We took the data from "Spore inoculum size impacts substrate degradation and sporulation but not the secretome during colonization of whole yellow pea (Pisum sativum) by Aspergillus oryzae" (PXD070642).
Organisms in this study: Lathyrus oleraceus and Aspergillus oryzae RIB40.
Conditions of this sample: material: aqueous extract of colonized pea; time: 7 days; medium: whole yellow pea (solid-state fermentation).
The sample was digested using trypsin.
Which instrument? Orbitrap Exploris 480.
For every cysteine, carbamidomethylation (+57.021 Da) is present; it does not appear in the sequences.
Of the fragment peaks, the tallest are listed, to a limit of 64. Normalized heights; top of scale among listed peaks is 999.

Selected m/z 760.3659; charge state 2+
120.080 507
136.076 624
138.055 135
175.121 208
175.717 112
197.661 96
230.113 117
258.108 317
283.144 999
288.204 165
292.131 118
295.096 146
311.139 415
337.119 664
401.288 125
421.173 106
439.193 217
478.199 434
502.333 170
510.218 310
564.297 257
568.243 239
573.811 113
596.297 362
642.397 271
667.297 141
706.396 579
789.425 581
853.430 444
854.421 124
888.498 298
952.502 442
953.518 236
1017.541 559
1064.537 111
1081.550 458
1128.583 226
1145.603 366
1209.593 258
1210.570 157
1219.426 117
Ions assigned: 175.121 y1+, 288.204 y2+, 401.288 y3+, 502.333 y4+, 706.396 y6+, 853.430 y7+, 952.502 y8+, 1081.550 y9+, 1209.593 y10+, 311.139 b2+, 439.193 b3+, 568.243 b4+, 667.297 b5+, 642.397 y6-CH4SO+, 888.498 y8-CH4SO+, 1017.541 y9-CH4SO+, 1145.603 y10-CH4SO+, 596.297 y10-H2O++, 283.144 a2+, 230.113 internal-QE-CO, 258.108 internal-QE, 292.131 internal-YQ, 421.173 internal-YQE, 120.080 F immonium, 136.076 Y immonium
Sequence: FYQEVM[+15.9949]GM[+15.9949]TLLR
Reliability: firm, 99%
Modified residues: oxidation on M6 and oxidation on M8; Monoisotopic mass: 1518.7211 Da; Mass error: -2.5 ppm; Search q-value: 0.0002; Measured neutral mass: 1518.717 Da